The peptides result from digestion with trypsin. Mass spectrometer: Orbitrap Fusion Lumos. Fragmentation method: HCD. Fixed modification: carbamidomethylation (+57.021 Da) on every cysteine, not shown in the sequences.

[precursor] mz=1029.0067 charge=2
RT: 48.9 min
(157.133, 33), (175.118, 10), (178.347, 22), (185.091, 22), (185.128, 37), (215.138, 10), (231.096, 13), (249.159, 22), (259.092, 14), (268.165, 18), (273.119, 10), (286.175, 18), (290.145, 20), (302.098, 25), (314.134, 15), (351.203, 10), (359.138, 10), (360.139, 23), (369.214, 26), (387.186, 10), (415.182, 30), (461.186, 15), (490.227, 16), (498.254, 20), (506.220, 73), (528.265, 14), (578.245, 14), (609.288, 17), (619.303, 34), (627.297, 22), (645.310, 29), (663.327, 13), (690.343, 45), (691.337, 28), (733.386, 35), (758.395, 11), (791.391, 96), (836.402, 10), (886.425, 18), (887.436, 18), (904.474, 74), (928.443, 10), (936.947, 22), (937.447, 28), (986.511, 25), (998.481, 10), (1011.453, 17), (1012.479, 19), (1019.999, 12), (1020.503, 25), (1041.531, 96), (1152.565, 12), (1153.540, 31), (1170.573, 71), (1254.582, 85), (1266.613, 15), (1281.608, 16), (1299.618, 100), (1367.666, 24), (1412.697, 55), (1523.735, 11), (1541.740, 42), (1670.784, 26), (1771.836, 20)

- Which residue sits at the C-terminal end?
  Aspartate, D.

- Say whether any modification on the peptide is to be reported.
  No, none.

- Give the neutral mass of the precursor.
  2055.999 Da; that is (m/z − 1.00728) times 2.

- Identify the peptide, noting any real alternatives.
    ALTTEEIEEHLTAISERD: 99%

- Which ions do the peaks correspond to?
  290.15 → y2
506.22 → y4
619.30 → y5
690.34 → y6
791.39 → y7
904.47 → y8
1041.53 → y9
1170.57 → y10
1299.62 → y11
1412.70 → y12
1541.74 → y13
1670.78 → y14
1771.84 → y15
886.43 → y15²⁺
936.95 → y16²⁺
185.13 → b2
286.18 → b3
645.31 → b6
758.40 → b7
887.44 → b8
1153.54 → b10
1266.61 → b11
1367.67 → b12
273.12 → y2-NH3
1152.57 → y10-H2O
1281.61 → y11-H2O
1523.74 → y13-H2O
268.17 → b3-H2O
369.21 → b4-H2O
498.25 → b5-H2O
627.30 → b6-H2O
157.13 → a2
1020.00 → p-H2O²⁺
1020.50 → p-NH3²⁺
215.14 → internal-LT
231.10 → internal-TE
259.09 → internal-EE
360.14 → internal-TEE
461.19 → internal-TTEE
937.45 → y16²⁺ M+1

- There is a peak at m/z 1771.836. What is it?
  The ion observed at m/z 1771.836 is y15. It represents the last 15 residues (TEEIEEHLTAISERD), charge 1+.